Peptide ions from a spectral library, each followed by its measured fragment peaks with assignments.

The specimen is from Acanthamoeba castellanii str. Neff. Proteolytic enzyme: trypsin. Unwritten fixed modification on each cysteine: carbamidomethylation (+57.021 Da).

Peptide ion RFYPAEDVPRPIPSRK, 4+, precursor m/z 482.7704
102.056	14	imm. E
110.072	4	?
120.081	7	imm. F
129.103	40	y1-H2O
130.087	4	y1-NH3
136.076	18	imm. Y
145.097	5	?
147.113	5	y1
157.097	11	?
173.092	3	?
175.119	6	?
187.108	4	?
203.103	5	?
204.134	4	?
210.026	7	?
231.098	7	?
240.135	3	?
254.161	4	PR internal
258.145	3	?
298.140	3	PAE internal
304.177	12	b2
351.203	7	?
359.204	3	?
402.246	4	?
436.302	3	?
439.246	22	a3
462.232	3	?
467.240	100	b3
479.263	5	?
487.299	15	y4
487.946	3	y13 3+
549.316	8	?
564.288	8	b4
578.331	20	?
583.340	5	?
607.339	18	a5
635.331	32	b5
697.439	10	y6
707.374	14	?
755.354	6	?
764.374	5	b6
781.393	3	?
793.446	8	?
808.421	44	?
822.496	17	?
879.399	23	b7
921.572	19	?
946.499	13	?
950.589	67	y8
981.551	5	?
1036.589	23	?
1049.659	59	y9
1147.638	14	?
1164.685	66	y10
1166.654	16	?
1218.648	5	?
1231.614	7	b10
1236.670	16	?
1275.717	25	y11-H2O
1293.728	87	y11
1328.734	5	?
1346.737	4	?
1364.764	54	y12
1461.818	15	y13
Assignment confidence: 99%

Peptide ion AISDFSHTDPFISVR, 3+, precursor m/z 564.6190
102.055	5	?
104.053	6	?
110.072	32	imm. H
120.081	40	imm. F
129.102	26	?
130.087	4	?
136.076	17	?
143.118	7	?
147.113	7	?
150.067	9	?
157.134	86	a2
169.134	5	?
171.113	5	?
175.119	26	y1
178.054	10	?
185.128	29	b2
199.181	5	?
201.123	9	IS internal
210.025	30	?
212.067	5	?
213.086	4	DP internal
215.139	5	?
225.099	7	SH internal
229.094	23	?
229.119	6	?
239.115	4	HT internal
259.000	16	?
317.175	9	?
342.173	12	?
361.219	14	y3
394.724	5	?
474.303	10	y4
491.246	11	?
501.314	5	?
508.287	6	?
546.230	6	?
621.371	5	y5
651.385	6	?
653.825	7	?
672.400	7	?
673.362	29	?
675.272	6	?
710.863	6	?
718.424	100	y6
745.859	4	?
755.356	10	?
786.451	33	?
788.438	13	?
790.301	14	?
792.475	7	?
833.451	15	y7
863.517	23	?
899.534	8	?
934.510	43	?
1053.546	20	y9-H2O
1071.554	31	y9
1081.597	11	?
1083.615	23	?
1127.649	20	?
1140.575	15	y10-H2O
1158.570	5	?
1158.592	12	y10
1489.708	27	y13-H2O
1507.718	68	y13
Assignment confidence: 99%

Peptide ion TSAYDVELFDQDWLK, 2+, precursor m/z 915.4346
101.072	10	imm. Q
104.054	8	?
110.072	18	?
120.081	17	imm. F
129.103	21	y1-H2O
130.087	8	y1-NH3
136.076	27	imm. Y
147.113	16	y1
171.077	18	b2-H2O
175.120	4	?
178.054	11	?
183.148	14	?
185.092	18	?
185.130	11	?
201.124	4	VE-CO internal
207.112	5	?
210.025	77	?
211.146	8	?
212.022	5	?
229.121	6	VE internal
229.155	100	?
242.113	27	b3-H2O
260.124	14	b3
260.199	11	y2
279.099	4	YD internal
298.215	10	?
330.206	4	?
350.136	12	AYD internal
446.278	9	y3
520.206	5	b5-H2O
538.217	11	b5
554.322	4	?
619.274	5	b6-H2O
653.412	5	?
671.423	19	?
672.355	5	?
680.398	5	?
689.368	13	y5
698.380	15	?
791.920	5	?
794.490	14	?
804.392	17	y6
897.479	12	?
951.457	49	y7
979.590	5	?
980.569	5	?
988.523	11	?
1064.538	34	y8
1090.607	4	?
1100.600	18	?
1104.551	5	?
1107.624	6	?
1108.624	16	?
1175.564	5	y9-H2O
1193.582	57	y9
1232.636	19	?
1240.659	5	?
1292.663	25	y10
1334.623	5	?
1407.693	23	y11
1408.676	16	?
1427.074	4	?
1429.670	10	?
1460.751	6	?
Assignment confidence: 99%

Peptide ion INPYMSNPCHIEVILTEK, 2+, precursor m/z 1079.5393
129.102	4	y1-H2O
130.086	2	y1-NH3
136.076	3	imm. Y
147.113	6	y1
178.053	2	?
210.025	10	?
228.134	11	b2
233.128	6	PY-CO internal
258.145	3	y2-H2O
261.123	10	PY internal
276.155	5	y2
325.187	3	b3
346.176	2	?
375.165	4	NPY internal
377.203	13	y3
392.163	6	PYM internal
460.256	4	a4
461.185	2	?
479.195	3	PYMS internal
488.251	5	b4
490.287	12	y4
506.207	2	NPYM internal
575.216	3	?
593.239	6	PYMSN internal
602.265	3	b5-NH3
603.368	7	y5
619.290	3	b5
637.271	2	?
702.435	4	y6
736.341	3	PCHIEV internal
820.362	2	b7
831.483	6	y7
849.430	4	?
944.566	4	y8
958.450	2	?
962.511	4	?
1028.487	2	?
1028.970	2	?
1081.626	3	y9
1214.494	3	?
1229.493	6	?
1241.623	2	?
1328.574	13	?
1338.709	45	y11
1340.702	5	?
1441.649	11	?
1452.749	6	y12
1453.773	3	?
1456.612	2	?
1539.782	17	y13
1541.798	3	?
1554.719	2	?
1555.706	14	b13
1668.794	6	b14
1670.822	19	y14
1781.825	4	?
1833.887	4	y15
1913.918	16	y16-NH3
1929.900	2	?
1930.937	100	y16
2027.938	5	?
2044.979	8	y17
2141.041	7	?
2158.065	36	p
Assignment confidence: 99%